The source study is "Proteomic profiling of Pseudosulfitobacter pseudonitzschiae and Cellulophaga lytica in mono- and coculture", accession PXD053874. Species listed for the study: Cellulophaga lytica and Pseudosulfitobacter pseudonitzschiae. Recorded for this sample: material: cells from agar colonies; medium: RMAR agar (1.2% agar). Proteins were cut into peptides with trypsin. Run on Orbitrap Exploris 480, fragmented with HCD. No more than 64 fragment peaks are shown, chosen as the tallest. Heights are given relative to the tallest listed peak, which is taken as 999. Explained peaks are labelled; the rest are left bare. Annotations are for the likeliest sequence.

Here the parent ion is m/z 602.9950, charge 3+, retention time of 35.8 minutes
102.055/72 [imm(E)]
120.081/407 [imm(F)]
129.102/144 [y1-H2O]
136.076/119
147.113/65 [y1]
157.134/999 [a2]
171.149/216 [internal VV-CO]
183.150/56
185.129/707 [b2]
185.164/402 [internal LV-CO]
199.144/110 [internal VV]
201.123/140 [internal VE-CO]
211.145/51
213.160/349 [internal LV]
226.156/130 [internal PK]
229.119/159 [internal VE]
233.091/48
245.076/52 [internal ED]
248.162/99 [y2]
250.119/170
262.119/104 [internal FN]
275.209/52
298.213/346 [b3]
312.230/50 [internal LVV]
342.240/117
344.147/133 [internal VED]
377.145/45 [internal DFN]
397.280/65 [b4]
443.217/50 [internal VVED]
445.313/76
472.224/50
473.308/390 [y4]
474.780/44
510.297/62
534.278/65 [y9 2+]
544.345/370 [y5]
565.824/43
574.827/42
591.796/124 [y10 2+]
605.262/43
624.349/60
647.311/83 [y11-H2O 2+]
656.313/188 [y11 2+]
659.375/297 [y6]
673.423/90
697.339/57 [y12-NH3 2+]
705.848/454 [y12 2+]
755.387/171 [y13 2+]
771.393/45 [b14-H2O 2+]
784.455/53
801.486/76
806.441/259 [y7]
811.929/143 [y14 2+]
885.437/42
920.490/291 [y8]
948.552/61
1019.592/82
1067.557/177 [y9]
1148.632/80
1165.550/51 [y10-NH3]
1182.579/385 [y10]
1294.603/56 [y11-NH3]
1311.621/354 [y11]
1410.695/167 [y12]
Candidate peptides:
1) AILVVEDFNFDAPKTK (confidence 99%)
Chemical formula: C84H131N19O25
Share of listed intensity explained: 86%
Bond coverage: 13 of 15
Protein match: Large ribosomal subunit protein uL4 (rplD, F0REZ3)
Neutral mass: 1805.963 Da
Cleavage: one end was not made by the enzyme
Stretches of unproven order: A1-I2, P13-K14